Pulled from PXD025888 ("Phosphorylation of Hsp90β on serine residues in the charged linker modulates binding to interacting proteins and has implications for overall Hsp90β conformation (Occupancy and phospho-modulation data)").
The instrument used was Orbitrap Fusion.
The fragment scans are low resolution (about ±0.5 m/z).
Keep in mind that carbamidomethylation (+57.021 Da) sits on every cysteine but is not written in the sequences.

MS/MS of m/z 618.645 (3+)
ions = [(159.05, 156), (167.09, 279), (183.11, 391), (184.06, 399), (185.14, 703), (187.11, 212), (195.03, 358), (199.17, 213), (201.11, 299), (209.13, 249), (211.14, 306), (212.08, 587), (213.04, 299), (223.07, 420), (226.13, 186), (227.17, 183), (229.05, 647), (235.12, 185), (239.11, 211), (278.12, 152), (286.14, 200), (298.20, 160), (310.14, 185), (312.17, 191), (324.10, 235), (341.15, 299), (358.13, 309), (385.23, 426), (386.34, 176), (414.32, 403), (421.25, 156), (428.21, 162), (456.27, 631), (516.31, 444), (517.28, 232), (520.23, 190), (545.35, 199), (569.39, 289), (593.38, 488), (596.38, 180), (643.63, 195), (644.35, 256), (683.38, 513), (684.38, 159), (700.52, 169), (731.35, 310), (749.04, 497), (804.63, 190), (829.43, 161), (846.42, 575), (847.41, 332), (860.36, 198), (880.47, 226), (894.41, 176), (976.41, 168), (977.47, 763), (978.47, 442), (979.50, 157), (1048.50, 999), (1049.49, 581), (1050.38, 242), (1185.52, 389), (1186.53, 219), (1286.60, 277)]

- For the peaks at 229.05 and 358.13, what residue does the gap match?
  Gap: 129.08 | Match: glutamate (E) | Residue mass: 129.04

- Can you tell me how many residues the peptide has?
  Its length is 16 residues.

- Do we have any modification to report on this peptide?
  Yes, the peptide is modified: a heavy SILAC label on R16.

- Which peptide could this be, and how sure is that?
  NNEPLTHAMYNLASLR(+10.01) - 0.99

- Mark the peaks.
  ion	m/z
y1-H2O	167.09
y1	185.14
a2	201.11
b2-NH3	212.08
b2	229.05
y2	298.20
b3-NH3	341.15
b3	358.13
y3	385.23
y4	456.27
y5	569.39
y10^2	593.38
b11^2 or y11^2	643.63
y6	683.38
y6 isotope	684.38
y12^2	700.52
y13^2	749.04
y7-NH3	829.43
y7	846.42
y7 isotope	847.41
b8-NH3	860.36
y8	977.47
y8 isotope	978.47
y9	1048.50
y9 isotope	1049.49
y10	1185.52
y10 isotope	1186.53
y11	1286.60

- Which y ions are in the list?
  y1, y2, y3, y4, y5, y6, y7, y8, y9, y10, y11, y12 and y13.

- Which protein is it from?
  ATP-dependent RNA helicase DHX30 (DHX30, Q7L2E3), residues 321 to 336.

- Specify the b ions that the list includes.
  b2 and b3.